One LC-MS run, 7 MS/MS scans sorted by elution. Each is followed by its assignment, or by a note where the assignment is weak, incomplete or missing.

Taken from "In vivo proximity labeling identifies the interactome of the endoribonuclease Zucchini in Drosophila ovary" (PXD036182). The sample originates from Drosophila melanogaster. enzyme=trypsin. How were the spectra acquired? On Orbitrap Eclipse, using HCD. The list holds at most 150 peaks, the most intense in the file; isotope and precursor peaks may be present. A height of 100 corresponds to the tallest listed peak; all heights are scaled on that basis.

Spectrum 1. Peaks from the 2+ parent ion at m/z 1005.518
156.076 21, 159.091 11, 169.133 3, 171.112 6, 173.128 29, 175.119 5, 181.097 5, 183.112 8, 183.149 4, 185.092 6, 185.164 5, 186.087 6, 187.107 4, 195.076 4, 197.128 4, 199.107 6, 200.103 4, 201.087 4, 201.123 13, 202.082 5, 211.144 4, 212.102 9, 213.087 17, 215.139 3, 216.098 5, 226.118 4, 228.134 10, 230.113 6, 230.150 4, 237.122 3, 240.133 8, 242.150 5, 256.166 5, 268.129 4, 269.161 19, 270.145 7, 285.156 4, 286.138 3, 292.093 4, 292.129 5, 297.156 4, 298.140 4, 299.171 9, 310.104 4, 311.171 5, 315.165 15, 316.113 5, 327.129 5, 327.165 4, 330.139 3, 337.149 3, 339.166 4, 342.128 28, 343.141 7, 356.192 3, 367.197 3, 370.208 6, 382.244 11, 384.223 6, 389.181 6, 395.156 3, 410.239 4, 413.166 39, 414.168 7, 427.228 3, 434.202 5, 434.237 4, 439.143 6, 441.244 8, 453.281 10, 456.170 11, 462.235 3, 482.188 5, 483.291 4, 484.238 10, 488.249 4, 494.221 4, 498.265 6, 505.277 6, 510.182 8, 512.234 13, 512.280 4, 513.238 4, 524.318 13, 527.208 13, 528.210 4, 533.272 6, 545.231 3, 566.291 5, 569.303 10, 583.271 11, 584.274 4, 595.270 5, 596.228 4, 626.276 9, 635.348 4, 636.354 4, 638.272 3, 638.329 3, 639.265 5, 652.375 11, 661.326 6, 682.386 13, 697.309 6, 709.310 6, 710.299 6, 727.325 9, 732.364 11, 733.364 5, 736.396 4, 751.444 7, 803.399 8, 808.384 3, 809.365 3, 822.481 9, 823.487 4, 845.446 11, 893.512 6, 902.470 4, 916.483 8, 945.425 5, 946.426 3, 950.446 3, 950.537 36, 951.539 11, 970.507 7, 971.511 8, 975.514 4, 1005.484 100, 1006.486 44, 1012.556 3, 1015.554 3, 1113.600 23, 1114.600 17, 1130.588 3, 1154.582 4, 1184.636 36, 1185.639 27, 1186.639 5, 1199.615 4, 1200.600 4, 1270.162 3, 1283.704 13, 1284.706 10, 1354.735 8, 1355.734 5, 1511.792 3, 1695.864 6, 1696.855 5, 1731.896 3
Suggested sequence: SINPDEAVAYGAAVQAAILH
Assignment confidence: confident
Not ruled out: none close
Peak identities: {"156.076": "y1", "269.161": "y2", "382.244": "y3", "453.281": "y4", "524.318": "y5", "652.375": "y6", "751.444": "y7", "822.481": "y8", "893.512": "y9", "950.537": "y10", "1113.600": "y11", "1184.636": "y12", "1283.704": "y13", "1354.735": "y14", "1695.864": "y17", "201.123": "b2", "315.165": "b3", "727.325": "b7", "635.348": "y6-NH3", "183.112": "b2-H2O", "297.156": "b3-H2O", "298.140": "b3-NH3", "638.272": "b6-H2O", "639.265": "b6-NH3", "709.310": "b7-H2O", "710.299": "b7-NH3", "808.384": "b8-H2O", "809.365": "b8-NH3", "173.128": "a2", "200.103": "internal GAA", "242.150": "internal AVA", "256.166": "internal AAI", "292.129": "internal AYG", "299.171": "internal AVQ", "316.113": "internal DEA", "327.129": "internal NPD", "342.128": "internal PDE", "370.208": "internal AAVQ", "384.223": "internal QAAI", "413.166": "internal PDEA", "456.170": "internal NPDE", "512.234": "internal PDEAV", "583.271": "internal PDEAVA", "414.168": "internal PDEA isotope", "513.238": "internal PDEAV isotope", "584.274": "internal PDEAVA isotope", "823.487": "y8 isotope", "951.539": "y10 isotope", "1114.600": "y11 isotope", "1185.639": "y12 isotope", "1186.639": "y12 2nd isotope", "1284.706": "y13 isotope", "1355.734": "y14 isotope", "1696.855": "y17 isotope"}

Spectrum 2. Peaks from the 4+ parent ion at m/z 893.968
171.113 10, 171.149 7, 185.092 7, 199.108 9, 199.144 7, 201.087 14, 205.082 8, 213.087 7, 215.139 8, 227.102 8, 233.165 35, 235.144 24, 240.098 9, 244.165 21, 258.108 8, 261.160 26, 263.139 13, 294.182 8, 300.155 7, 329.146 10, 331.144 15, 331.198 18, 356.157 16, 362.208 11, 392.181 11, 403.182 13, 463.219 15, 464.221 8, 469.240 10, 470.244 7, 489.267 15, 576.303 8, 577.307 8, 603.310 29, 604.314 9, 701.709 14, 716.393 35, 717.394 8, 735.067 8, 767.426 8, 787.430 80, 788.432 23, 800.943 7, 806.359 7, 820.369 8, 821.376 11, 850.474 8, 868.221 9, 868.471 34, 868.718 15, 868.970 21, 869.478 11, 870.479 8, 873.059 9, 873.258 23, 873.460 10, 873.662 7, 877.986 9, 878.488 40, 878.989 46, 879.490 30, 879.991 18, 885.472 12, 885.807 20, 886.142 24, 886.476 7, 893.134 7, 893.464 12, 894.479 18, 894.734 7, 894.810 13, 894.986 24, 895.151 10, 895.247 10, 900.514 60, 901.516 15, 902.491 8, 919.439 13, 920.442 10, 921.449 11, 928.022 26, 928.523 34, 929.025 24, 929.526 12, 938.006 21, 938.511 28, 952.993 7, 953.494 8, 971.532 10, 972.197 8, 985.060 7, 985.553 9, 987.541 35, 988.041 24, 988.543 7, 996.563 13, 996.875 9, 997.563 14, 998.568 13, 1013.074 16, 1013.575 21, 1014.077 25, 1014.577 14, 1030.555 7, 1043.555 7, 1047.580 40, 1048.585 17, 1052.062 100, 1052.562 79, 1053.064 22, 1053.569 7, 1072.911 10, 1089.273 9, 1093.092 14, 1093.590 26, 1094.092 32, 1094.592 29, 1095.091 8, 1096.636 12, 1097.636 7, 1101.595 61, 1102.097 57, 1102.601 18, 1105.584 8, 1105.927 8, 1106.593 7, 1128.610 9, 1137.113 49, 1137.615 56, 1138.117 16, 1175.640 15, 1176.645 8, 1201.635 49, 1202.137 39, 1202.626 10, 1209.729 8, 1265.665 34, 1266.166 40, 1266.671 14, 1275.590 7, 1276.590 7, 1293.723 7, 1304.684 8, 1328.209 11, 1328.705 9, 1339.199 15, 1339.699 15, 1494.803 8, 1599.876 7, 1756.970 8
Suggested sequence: YVEAIEDVPSGNIC[Carbamidomethyl]GLVGVDQFLVKTGTITTFK selected as M+2
Assignment confidence: likely
Not ruled out: YVEAIEDVPSGNIC[Carbamidomethyl]GLVGVDQ[Deamidated]FLVKTGTITTFK selected as M+1, unlikely
Peak identities under the best match: {"294.182": "y2", "767.426": "y7", "868.471": "y8", "996.563": "y9", "877.986": "y16^2+", "263.139": "b2", "392.181": "b3", "463.219": "b4", "576.303": "b5", "820.369": "b7", "919.439": "b8", "850.474": "y8-H2O", "235.144": "a2", "893.464": "prec^4+", "464.221": "b4 isotope", "577.307": "b5 isotope", "821.376": "b7 isotope", "869.478": "y8 isotope", "870.479": "y8 2nd isotope", "878.488": "y16^2+ isotope", "878.989": "y16^2+ 2nd isotope", "879.490": "y16^2+ 3rd isotope", "920.442": "b8 isotope", "921.449": "b8 2nd isotope", "997.563": "y9 isotope", "998.568": "y9 2nd isotope"}

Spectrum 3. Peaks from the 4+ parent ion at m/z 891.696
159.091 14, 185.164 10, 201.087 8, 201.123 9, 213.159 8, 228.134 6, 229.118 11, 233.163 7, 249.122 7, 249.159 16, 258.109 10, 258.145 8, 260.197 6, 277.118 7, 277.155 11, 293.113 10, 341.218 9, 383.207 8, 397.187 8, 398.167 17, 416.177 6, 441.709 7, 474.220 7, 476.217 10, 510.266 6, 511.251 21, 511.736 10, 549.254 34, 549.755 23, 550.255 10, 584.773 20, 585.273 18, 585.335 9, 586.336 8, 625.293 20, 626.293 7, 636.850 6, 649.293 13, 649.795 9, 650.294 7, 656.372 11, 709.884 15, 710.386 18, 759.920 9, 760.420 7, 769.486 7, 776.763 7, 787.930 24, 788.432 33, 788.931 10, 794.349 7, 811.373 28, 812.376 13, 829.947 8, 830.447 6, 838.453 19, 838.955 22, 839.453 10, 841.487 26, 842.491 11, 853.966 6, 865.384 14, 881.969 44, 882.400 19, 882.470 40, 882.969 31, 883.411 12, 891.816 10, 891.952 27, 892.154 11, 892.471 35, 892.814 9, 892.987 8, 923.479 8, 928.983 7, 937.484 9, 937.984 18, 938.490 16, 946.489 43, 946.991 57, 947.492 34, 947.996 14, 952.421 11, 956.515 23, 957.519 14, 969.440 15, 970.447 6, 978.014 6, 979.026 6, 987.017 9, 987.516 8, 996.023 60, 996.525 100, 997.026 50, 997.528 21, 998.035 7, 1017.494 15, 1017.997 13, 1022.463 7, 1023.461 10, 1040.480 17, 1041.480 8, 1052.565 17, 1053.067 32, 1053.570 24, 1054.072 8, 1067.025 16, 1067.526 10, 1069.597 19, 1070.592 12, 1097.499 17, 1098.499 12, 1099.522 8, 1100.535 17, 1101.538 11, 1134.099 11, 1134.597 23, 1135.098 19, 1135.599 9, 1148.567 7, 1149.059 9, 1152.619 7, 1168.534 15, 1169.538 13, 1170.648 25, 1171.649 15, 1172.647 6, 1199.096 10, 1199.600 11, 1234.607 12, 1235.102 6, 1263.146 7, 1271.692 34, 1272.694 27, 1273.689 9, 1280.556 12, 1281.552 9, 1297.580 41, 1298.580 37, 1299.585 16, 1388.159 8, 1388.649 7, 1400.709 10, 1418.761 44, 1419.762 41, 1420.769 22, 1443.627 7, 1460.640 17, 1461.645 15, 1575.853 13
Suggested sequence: PDANINWASAGAEYIVESTGVFTTIDK[Carbamidomethyl]ASTHLK
Assignment confidence: possible
Not ruled out: DPANINWASAGAEYIVESTGVFTTIDK[Carbamidomethyl]ASTHLK, unlikely
Peak identities under the best match: {"260.197": "y2", "585.335": "y5", "656.372": "y6", "841.487": "y7", "956.515": "y8", "1069.597": "y9", "1170.648": "y10", "1271.692": "y11", "1418.761": "y12", "709.884": "y12^2+", "787.930": "y14^2+", "838.453": "y15^2+", "881.969": "y16^2+", "946.489": "y17^2+", "996.023": "y18^2+", "1052.565": "y19^2+", "1134.099": "y20^2+", "398.167": "b4", "511.251": "b5", "625.293": "b6", "811.373": "b7", "969.440": "b9", "1040.480": "b10", "1097.499": "b11", "1168.534": "b12", "1297.580": "b13", "1460.640": "b14", "829.947": "y15-NH3^2+", "937.484": "y17-H2O^2+", "937.984": "y17-NH3^2+", "987.017": "y18-H2O^2+", "794.349": "b7-NH3", "865.384": "b8-NH3", "952.421": "b9-NH3", "1022.463": "b10-H2O", "1023.461": "b10-NH3", "1280.556": "b13-NH3", "1443.627": "b14-NH3", "185.164": "internal IV-CO", "201.087": "internal AE", "201.123": "internal VE-CO", "213.159": "internal IV", "228.134": "internal NI", "229.118": "internal VE", "249.122": "internal FT", "249.159": "internal YI-CO", "258.109": "internal GAE", "258.145": "internal TGV", "277.155": "internal YI", "293.113": "internal EY", "159.091": "immonium W", "626.293": "b6 isotope", "710.386": "y12^2+ isotope", "788.432": "y14^2+ isotope", "788.931": "y14^2+ 2nd isotope", "812.376": "b7 isotope", "830.447": "y15-NH3^2+ isotope", "838.955": "y15^2+ isotope", "839.453": "y15^2+ 2nd isotope", "842.491": "y7 isotope", "882.470": "y16^2+ isotope", "882.969": "y16^2+ 2nd isotope", "938.490": "y17-NH3^2+ isotope", "946.991": "y17^2+ isotope", "947.492": "y17^2+ 2nd isotope", "947.996": "y17^2+ 3rd isotope", "957.519": "y8 isotope", "970.447": "b9 isotope", "987.516": "y18-H2O^2+ isotope", "996.525": "y18^2+ isotope", "997.026": "y18^2+ 2nd isotope", "997.528": "y18^2+ 3rd isotope", "1041.480": "b10 isotope", "1053.067": "y19^2+ isotope", "1053.570": "y19^2+ 2nd isotope", "1054.072": "y19^2+ 3rd isotope", "1070.592": "y9 isotope", "1098.499": "b11 isotope", "1134.597": "y20^2+ isotope", "1135.098": "y20^2+ 2nd isotope", "1135.599": "y20^2+ 3rd isotope", "1169.538": "b12 isotope", "1171.649": "y10 isotope", "1172.647": "y10 2nd isotope", "1272.694": "y11 isotope", "1273.689": "y11 2nd isotope", "1281.552": "b13-NH3 isotope", "1298.580": "b13 isotope", "1299.585": "b13 2nd isotope", "1419.762": "y12 isotope", "1420.769": "y12 2nd isotope", "1461.645": "b14 isotope"}

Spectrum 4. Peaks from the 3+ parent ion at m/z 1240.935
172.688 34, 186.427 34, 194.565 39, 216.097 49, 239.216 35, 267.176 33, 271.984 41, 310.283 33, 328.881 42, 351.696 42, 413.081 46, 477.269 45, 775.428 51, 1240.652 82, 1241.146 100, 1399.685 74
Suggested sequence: TNESLC[Carbamidomethyl]MNNMVILKNLSEEVFDFSQGQITQTK selected as M+2
Assignment confidence: possible
Not ruled out: none close
Peak identities: {"477.269": "y4", "775.428": "y7", "1399.685": "y12", "216.097": "b2"}

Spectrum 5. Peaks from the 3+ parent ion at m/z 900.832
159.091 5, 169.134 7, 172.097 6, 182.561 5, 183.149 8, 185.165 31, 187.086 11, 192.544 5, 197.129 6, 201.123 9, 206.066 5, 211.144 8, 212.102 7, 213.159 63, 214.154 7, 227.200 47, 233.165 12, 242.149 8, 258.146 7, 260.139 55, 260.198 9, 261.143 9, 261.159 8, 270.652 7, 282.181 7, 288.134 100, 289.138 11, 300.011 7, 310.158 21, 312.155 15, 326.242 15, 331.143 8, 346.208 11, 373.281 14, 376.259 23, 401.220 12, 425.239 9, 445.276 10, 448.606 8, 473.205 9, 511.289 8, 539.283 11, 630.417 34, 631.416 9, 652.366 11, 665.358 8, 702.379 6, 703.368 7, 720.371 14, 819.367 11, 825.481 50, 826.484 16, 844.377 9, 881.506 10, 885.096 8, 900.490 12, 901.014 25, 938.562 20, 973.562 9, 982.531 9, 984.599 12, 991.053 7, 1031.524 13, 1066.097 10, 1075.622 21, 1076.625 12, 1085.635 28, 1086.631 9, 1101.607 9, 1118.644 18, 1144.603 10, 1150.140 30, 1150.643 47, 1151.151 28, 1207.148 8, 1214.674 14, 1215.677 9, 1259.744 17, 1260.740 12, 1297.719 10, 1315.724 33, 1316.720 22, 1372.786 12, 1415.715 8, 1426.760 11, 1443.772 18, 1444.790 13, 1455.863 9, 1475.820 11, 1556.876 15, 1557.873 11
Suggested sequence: TWLPAGEALLQ[Deamidated]M[Oxidation]IAIHLPSPVVAQK
Assignment confidence: likely
Not ruled out: none close
Peak identities: {"346.208": "y3", "445.276": "y4", "825.481": "y8", "938.562": "y9", "1075.622": "y10", "1259.744": "y12", "881.506": "y16^2+", "973.562": "y18^2+", "1150.643": "y22^2+", "288.134": "b2", "401.220": "b3", "258.146": "y2-NH3", "1455.863": "y14-CH4SO", "1118.644": "y22-CH4SO^2+", "260.139": "a2", "282.181": "internal LPA", "539.283": "internal PAGEAL", "159.091": "immonium W", "261.143": "a2 isotope", "289.138": "b2 isotope", "826.484": "y8 isotope", "1076.625": "y10 isotope", "1151.151": "y22^2+ isotope", "1260.740": "y12 isotope"}

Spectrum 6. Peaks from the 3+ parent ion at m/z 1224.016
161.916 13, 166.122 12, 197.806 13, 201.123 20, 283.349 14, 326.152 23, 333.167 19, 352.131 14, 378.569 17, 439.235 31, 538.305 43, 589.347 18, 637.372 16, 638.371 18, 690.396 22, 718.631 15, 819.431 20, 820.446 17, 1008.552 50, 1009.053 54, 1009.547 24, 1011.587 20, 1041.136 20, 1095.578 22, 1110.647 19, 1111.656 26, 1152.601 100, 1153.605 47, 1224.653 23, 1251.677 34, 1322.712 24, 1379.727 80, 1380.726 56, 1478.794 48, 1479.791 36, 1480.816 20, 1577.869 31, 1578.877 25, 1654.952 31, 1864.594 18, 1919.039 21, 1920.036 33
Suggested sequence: INKKEVVEAVTVLETPPMIVVGAVGYIETPFGLR selected as M+1
Assignment confidence: probable
Not ruled out: none close
Peak identities: {"589.347": "y5", "690.396": "y6", "819.431": "y7", "1095.578": "y9", "1152.601": "y10", "1251.677": "y11", "1322.712": "y12", "1379.727": "y13", "1478.794": "y14", "1577.869": "y15", "1919.039": "y18", "1008.552": "y19^2+", "1011.587": "b9", "1110.647": "b10", "201.123": "internal VT", "326.152": "internal PPM", "439.235": "internal PPMI", "538.305": "internal PPMIV", "637.372": "internal PPMIVV", "638.371": "internal PPMIVV isotope", "1009.053": "y19^2+ isotope", "1009.547": "y19^2+ 2nd isotope", "1111.656": "b10 isotope", "1153.605": "y10 isotope", "1380.726": "y13 isotope", "1479.791": "y14 isotope", "1578.877": "y15 isotope", "1920.036": "y18 isotope"}

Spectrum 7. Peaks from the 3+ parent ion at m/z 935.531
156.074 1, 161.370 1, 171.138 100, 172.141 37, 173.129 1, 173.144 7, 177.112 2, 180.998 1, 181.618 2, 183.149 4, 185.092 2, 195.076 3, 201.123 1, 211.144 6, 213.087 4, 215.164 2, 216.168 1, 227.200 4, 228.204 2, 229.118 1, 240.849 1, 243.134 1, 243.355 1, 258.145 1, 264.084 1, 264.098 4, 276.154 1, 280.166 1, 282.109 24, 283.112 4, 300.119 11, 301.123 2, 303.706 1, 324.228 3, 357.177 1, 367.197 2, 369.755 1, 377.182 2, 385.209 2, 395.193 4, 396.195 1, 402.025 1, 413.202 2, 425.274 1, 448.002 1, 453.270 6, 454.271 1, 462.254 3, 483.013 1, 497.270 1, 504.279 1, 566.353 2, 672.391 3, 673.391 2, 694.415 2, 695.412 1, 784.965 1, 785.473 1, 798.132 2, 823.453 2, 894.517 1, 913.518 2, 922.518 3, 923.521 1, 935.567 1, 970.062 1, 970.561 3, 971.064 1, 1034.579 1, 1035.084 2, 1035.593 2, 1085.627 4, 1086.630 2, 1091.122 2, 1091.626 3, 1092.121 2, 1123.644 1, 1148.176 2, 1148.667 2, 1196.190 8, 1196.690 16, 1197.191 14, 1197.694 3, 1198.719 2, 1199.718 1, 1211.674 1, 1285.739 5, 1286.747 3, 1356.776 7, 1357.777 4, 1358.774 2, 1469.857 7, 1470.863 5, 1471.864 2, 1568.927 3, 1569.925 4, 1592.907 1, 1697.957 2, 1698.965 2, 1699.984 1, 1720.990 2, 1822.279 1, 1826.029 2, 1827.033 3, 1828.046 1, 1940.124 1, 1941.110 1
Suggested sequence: DPSLPLLELQEVIASISGRIPISVEK selected as M+1
Assignment confidence: confident
Not ruled out: none close
Peak identities: {"276.154": "y2", "462.254": "y4", "672.391": "y6", "785.473": "y7", "1085.627": "y10", "1198.719": "y11", "1285.739": "y12", "1356.776": "y13", "1469.857": "y14", "1568.927": "y15", "784.965": "y15^2+", "1697.957": "y16", "1826.029": "y17", "913.518": "y17^2+", "970.062": "y18^2+", "1034.579": "y19^2+", "1091.122": "y20^2+", "1196.190": "y22^2+", "213.087": "b2", "300.119": "b3", "413.202": "b4", "258.145": "y2-H2O", "195.076": "b2-H2O", "282.109": "b3-H2O", "395.193": "b4-H2O", "185.092": "a2", "385.209": "a4", "324.228": "internal LPL", "357.177": "internal QEV", "453.270": "internal PLLE", "566.353": "internal PLLEL", "694.415": "internal PLLELQ", "283.112": "b3-H2O isotope", "301.123": "b3 isotope", "396.195": "b4-H2O isotope", "454.271": "internal PLLE isotope", "673.391": "y6 isotope", "695.412": "internal PLLELQ isotope", "970.561": "y18^2+ isotope", "971.064": "y18^2+ 2nd isotope", "1035.084": "y19^2+ isotope", "1035.593": "y19^2+ 2nd isotope", "1086.630": "y10 isotope", "1091.626": "y20^2+ isotope", "1092.121": "y20^2+ 2nd isotope", "1196.690": "y22^2+ isotope", "1197.191": "y22^2+ 2nd isotope", "1197.694": "y22^2+ 3rd isotope", "1199.718": "y11 isotope", "1286.747": "y12 isotope", "1357.777": "y13 isotope", "1358.774": "y13 2nd isotope", "1470.863": "y14 isotope", "1471.864": "y14 2nd isotope", "1569.925": "y15 isotope", "1698.965": "y16 isotope", "1827.033": "y17 isotope", "1828.046": "y17 2nd isotope"}